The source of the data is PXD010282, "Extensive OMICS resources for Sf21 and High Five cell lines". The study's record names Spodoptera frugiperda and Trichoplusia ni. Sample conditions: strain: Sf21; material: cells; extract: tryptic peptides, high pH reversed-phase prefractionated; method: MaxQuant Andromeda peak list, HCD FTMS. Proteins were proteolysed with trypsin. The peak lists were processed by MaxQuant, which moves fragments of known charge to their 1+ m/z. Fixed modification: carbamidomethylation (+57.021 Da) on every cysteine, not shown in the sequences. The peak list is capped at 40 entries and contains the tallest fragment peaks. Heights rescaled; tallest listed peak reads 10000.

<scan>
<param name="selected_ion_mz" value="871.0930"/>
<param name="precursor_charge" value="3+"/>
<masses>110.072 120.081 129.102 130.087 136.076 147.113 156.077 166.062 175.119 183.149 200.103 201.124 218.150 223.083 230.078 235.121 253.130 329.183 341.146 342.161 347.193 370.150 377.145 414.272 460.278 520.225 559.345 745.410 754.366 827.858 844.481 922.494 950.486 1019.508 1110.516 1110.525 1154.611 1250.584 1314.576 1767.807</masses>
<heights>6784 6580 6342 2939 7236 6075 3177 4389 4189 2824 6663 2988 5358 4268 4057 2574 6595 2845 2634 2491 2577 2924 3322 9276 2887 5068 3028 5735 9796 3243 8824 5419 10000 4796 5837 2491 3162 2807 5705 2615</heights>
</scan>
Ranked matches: {"(fo)-HGFIRDPVCM(ox)GPENIVADVLEAK": 0.90}
Modified residues: formylation on the N-terminus and oxidation on M10; Molecular formula: C113H179N31O36S2; Calculated monoisotopic mass: 2610.2570 Da; Precursor error: +0.0 ppm; Backbone bonds with an ion: 15 of 22; Protein match: Inosine-5'-monophosphate dehydrogenase (LOC118263464, A0A2H1UZU7); Taxon: Spodoptera frugiperda
Matched peaks:
- H immonium, 110.072
- F immonium, 120.081
- y1-H2O, 129.102
- y1-NH3, 130.087
- y1, 147.113
- b1, 166.062
- y2-NH3, 201.124
- y2, 218.150
- b2, 223.083
- y3-H2O, 329.183
- internal-PEN, 341.146
- a3, 342.161
- y3, 347.193
- b3, 370.150
- y4, 460.278
- y5, 559.345
- y7, 745.410
- b6, 754.366
- b14^2, 827.858
- y8, 844.481
- a8, 922.494
- b8, 950.486
- b9, 1110.516
- b11-CH4SO, 1250.584
- b11, 1314.576
- b15, 1767.807